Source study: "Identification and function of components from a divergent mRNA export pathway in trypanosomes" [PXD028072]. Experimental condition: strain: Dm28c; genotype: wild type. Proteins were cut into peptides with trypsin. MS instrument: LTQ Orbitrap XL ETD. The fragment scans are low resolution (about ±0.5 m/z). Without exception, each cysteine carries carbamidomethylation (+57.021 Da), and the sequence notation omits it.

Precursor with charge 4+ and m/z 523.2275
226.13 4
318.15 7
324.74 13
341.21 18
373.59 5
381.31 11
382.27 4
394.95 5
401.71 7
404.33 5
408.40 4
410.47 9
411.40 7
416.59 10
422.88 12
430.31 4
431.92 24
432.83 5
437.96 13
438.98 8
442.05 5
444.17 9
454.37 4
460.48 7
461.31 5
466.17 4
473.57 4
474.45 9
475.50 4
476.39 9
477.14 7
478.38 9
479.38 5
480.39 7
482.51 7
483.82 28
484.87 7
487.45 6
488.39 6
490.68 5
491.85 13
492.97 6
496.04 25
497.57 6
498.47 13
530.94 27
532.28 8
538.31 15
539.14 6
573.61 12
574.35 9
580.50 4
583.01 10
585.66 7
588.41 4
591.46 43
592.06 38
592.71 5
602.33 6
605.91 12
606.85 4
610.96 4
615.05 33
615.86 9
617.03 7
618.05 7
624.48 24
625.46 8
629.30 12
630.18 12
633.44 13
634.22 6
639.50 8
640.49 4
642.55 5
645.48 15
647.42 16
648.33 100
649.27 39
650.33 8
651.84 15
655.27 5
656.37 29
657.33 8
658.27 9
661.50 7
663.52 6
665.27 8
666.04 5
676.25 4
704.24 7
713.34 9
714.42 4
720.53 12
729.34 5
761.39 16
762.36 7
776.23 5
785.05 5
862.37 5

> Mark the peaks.
318.15 = b3, 324.74 = y5 2+, 381.31 = y6 2+, 431.92 = y7 2+, 444.17 = y3, 478.38 = b4, 530.94 = y9 2+, 591.46 = y4, 592.06 = y16 3+, 605.91 = b12-H2O 2+, 615.05 = b12 2+, 645.48 = y12 2+, 648.33 = y5, 649.27 = y5 iso1, 665.27 = b13 2+, 761.39 = y6, 762.36 = y6 iso1, 862.37 = y7

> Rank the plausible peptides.
M(ox)GICGEHGGDPTTIGFCHK
Assignment confidence: 0.99

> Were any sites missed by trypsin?
The peptide contains none.